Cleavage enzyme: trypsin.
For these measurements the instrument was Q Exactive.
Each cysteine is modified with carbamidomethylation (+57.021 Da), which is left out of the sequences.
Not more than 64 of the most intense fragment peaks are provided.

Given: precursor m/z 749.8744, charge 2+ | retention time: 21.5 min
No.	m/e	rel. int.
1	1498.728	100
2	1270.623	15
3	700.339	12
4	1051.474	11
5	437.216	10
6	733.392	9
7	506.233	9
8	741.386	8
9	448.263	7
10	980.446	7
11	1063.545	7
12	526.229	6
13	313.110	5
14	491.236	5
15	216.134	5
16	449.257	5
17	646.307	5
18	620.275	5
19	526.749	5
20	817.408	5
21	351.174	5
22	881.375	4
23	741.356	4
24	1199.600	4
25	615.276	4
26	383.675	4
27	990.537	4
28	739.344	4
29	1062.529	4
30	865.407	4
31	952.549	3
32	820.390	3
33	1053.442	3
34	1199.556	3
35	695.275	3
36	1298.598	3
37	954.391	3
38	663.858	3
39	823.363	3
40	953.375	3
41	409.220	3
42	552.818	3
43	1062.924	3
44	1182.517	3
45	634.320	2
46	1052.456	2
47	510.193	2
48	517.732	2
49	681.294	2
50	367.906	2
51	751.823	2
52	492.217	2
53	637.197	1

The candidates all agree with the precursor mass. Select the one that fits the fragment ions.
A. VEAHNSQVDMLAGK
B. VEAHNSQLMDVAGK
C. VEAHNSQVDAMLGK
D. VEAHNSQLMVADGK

Answer: C

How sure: confident, 99%
Peak identities:
448.263,y4
634.320,y6
733.392,y7
1062.529,y10
1199.600,y11
1270.623,y12
700.339,y13++
437.216,b4
383.675,b7++
865.407,b8
980.446,b9
1051.474,b10
1182.517,b11
620.275,b6-H2O
517.732,b10-NH3++
409.220,a4
741.356,precursor-NH3++
1498.728,precursor